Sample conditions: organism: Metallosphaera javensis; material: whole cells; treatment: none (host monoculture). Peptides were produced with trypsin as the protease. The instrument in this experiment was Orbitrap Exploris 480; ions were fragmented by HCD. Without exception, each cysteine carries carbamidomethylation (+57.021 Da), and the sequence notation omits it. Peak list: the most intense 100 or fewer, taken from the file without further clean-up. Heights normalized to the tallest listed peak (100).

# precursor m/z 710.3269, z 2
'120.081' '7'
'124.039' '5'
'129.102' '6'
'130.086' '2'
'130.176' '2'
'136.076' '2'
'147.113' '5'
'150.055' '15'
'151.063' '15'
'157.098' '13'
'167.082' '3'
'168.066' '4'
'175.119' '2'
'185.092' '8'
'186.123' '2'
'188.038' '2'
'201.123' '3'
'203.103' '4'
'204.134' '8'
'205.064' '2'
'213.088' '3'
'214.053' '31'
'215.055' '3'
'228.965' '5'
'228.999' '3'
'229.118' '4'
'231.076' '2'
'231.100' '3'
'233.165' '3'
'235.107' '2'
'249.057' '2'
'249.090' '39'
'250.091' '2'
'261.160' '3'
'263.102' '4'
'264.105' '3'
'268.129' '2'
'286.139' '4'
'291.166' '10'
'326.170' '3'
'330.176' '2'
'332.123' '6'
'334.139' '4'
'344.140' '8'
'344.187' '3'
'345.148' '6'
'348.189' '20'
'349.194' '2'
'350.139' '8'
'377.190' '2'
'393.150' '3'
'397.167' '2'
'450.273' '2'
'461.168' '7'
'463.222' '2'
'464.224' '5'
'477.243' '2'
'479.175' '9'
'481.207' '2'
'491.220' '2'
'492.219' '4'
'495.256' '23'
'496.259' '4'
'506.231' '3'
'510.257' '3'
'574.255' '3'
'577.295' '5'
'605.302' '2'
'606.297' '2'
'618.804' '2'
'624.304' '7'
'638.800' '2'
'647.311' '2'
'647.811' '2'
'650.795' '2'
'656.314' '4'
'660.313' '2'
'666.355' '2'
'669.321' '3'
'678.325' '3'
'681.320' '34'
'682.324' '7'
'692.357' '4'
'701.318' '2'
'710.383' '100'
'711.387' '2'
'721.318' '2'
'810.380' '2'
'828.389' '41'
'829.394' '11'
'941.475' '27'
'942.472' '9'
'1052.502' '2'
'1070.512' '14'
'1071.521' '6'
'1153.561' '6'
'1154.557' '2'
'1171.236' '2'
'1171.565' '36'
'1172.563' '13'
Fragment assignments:
ion	m/z
imm(F)	120.08
y1-H2O+	129.10
y1-NH3+	130.09
y1+	147.11
b2-CH4SO+	185.09
y2-H2O+	186.12
internal TE-CO	203.10
y2+	204.13
internal TE-H2O	213.09
internal TE	231.10
internal LF-CO	233.17
b2+	249.09
b2+ 13C	250.09
internal LF	261.16
b3-CH4SO+	286.14
y3+	291.17
y4-H2O+	330.18
b3-H2O+	332.12
internal FGE	334.14
y4+	348.19
y4+ 13C	349.19
b3+	350.14
b4-H2O+	461.17
y5-H2O+	477.24
b4+	479.18
internal FGEF	481.21
internal M[Oxidation]TEL	491.22
y5+	495.26
y5+ 13C	496.26
b5-H2O+	574.26
y6+	624.30
y12-H2O++	650.80
prec-CH4SO++	678.33
y7+	681.32
y7+ 13C	682.32
prec-H2O++	701.32
b6-H2O+	721.32
y8-H2O+	810.38
y8+	828.39
y8+ 13C	829.39
y9+	941.48
y9+ 13C	942.47
y10-H2O+	1052.50
y10+	1070.51
y10+ 13C	1071.52
y11-H2O+	1153.56
y11-H2O+ 13C	1154.56
y11+	1171.57
y11+ 13C	1172.56
Proposed sequence: TM[Oxidation]TELFGEFGSGK
Confidence: very high, 99%
Modified residues: oxidation on M2 | Precursor error: +0.3 ppm | Intensity explained: 58% | Precursor neutral mass: 1418.639 Da | Stretches of unproven order: T1-M2